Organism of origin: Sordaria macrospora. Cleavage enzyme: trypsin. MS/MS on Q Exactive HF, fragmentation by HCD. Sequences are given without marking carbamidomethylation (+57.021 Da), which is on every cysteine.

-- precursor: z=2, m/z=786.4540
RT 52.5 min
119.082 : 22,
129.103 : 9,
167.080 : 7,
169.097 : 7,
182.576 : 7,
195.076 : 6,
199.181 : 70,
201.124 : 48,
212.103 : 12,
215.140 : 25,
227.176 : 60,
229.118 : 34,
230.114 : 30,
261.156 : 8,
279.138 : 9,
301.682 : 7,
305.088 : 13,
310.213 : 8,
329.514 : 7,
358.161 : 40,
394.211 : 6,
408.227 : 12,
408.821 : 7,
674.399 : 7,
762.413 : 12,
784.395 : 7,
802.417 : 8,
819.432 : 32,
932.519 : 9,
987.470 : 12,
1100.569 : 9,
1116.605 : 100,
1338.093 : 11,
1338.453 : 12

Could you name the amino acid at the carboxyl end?
Lysine, written K.

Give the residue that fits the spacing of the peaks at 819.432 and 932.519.
The two peaks differ by 113.087; this matches leucine or isoleucine (L/I), residue mass 113.084.

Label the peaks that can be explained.
| m/z | ion |
|---|---|
| 129.103 | y1-H2O |
| 199.181 | a2 |
| 201.124 | internal-SL |
| 212.103 | internal-GPG |
| 215.140 | internal-IT |
| 227.176 | b2 |
| 230.114 | internal-TQ |
| 261.156 | y2 |
| 310.213 | b3-H2O |
| 408.227 | y3 |
| 762.413 | y7 |
| 802.417 | y8-NH3 |
| 819.432 | y8 |
| 932.519 | y9 |
| 1116.605 | y11 |

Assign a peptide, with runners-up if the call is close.
LITQPSLGPGSIFNK [0.90]

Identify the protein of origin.
TPR repeat-containing protein (SMACR_07281, A0A8S8ZLY3), residues 162 to 176.

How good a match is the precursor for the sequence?
m/z (calc) = 786.4432; error = +13.7 ppm.

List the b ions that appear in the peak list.
b2.

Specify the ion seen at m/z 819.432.
The ion y8 gives the peak at m/z 819.432; it corresponds to the last 8 residues (GPGSIFNK), charge 1+.